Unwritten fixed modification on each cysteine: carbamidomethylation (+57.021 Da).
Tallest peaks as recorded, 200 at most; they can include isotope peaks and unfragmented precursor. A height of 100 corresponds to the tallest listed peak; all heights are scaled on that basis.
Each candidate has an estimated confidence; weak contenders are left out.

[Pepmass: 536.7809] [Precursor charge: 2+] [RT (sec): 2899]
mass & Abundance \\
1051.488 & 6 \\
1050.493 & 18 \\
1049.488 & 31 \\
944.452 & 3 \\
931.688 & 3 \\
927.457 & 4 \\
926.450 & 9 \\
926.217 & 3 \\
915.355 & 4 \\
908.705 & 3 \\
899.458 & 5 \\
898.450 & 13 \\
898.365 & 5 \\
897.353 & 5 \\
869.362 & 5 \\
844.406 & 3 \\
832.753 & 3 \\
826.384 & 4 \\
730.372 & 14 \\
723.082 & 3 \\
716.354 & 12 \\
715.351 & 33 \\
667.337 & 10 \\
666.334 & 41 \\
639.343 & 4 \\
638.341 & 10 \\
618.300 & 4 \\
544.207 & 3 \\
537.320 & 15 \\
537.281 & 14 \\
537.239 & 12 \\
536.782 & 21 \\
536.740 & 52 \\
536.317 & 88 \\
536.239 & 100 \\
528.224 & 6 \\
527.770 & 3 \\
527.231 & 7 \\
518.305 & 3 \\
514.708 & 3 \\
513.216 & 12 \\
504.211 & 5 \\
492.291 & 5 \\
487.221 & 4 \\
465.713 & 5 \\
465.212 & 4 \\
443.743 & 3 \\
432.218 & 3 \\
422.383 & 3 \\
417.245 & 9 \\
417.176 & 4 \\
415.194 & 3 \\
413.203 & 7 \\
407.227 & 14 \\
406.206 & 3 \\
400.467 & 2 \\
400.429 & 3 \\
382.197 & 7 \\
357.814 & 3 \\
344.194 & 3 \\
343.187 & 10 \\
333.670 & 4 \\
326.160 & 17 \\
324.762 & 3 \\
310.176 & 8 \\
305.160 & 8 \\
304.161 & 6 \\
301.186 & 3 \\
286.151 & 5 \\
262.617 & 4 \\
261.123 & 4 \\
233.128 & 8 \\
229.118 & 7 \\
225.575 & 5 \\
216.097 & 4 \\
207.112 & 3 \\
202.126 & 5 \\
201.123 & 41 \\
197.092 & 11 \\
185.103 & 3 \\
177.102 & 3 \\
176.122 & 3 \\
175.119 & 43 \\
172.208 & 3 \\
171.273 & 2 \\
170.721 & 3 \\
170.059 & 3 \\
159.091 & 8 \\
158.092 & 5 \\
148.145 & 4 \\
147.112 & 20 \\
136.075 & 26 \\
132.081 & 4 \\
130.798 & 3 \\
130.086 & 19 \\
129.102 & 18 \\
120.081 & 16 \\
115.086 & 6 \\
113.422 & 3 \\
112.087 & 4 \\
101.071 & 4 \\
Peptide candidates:
  WRPPEPYK | 98%
Mods: none
Chemical formula: C52H73N13O12
Theoretical neutral mass: 1071.5502 Da
Matched intensity: 30%
Bond coverage: 5 of 7
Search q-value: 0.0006
Neutral mass: 1071.547 Da
Stretches of unproven order: P3-E5
Marked peaks: 112.09 = immonium R-NH3 | 129.10 = y1-H2O | 130.09 = y1-NH3 | 136.08 = immonium Y | 147.11 = y1 | 159.09 = immonium W | 310.18 = y2 | 326.16 = b2-NH3 | 333.67 = b5++ | 343.19 = b2 | 344.19 = b2 13C | 382.20 = b6++ | 407.23 = y3 | 443.74 = y7++ | 487.22 = PEPY internal | 527.77 = p-H2O++ | 536.78 = p++ | 537.28 = p++ 13C | 638.34 = a5 | 639.34 = a5 13C | 666.33 = b5 | 667.34 = b5 13C | 730.37 = y6 | 898.45 = a7 | 899.46 = a7 13C | 926.45 = b7 | 927.46 = b7 13C

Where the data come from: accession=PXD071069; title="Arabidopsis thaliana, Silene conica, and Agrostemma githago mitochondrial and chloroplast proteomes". Sample conditions: organism: Arabidopsis thaliana; strain: Col-0; material: purified chloroplasts from rosette leaves; time: about 9 weeks after sowing; medium: potting mix, short day (10 h light); extract: PreOmics iST lysis, S-trap tryptic digest. The proteins underwent trypsin digestion. Measured on Q Exactive HF (HCD).